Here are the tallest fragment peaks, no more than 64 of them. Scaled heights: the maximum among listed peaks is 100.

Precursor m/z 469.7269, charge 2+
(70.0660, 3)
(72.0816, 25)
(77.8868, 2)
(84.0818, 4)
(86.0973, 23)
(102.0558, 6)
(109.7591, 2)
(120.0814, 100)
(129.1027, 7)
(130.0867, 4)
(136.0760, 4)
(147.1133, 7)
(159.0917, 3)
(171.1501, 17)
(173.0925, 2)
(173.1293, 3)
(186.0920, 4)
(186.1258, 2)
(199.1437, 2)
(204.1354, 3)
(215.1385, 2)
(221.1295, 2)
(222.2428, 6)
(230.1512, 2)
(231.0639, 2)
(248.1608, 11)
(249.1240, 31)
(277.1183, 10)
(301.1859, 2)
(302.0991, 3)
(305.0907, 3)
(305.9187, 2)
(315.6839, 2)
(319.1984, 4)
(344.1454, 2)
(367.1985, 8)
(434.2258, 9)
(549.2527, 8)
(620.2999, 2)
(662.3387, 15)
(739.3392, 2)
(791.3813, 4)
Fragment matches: 147.1133 y1, 248.1608 y2, 319.1984 y3, 434.2258 y4, 549.2527 y5, 662.3387 y6, 791.3813 y7, 277.1183 b2, 129.1027 y1-H2O, 130.0867 y1-NH3, 230.1512 y2-H2O, 301.1859 y3-H2O, 249.1240 a2, 173.0925 int. AT, 231.0639 int. DD, 302.0991 int. DDA, 344.1454 int. IDD, 84.0818 immonium K-NH3, 86.0973 immonium L/I, 102.0558 immonium E, 120.0814 immonium F
ID: FEIDDATK [0.99]
Theoretical neutral mass: 937.4393 Da | Precursor error: -0.0 ppm | Share of listed intensity explained: 72% | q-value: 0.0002 | Order not fixed by the main ion series: none

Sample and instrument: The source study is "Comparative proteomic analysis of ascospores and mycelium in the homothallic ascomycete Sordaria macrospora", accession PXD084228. Sample origin: Sordaria macrospora. The sample: genotype: wild type; medium: SWG medium. Digested with trypsin. Setup: Q Exactive HF, HCD.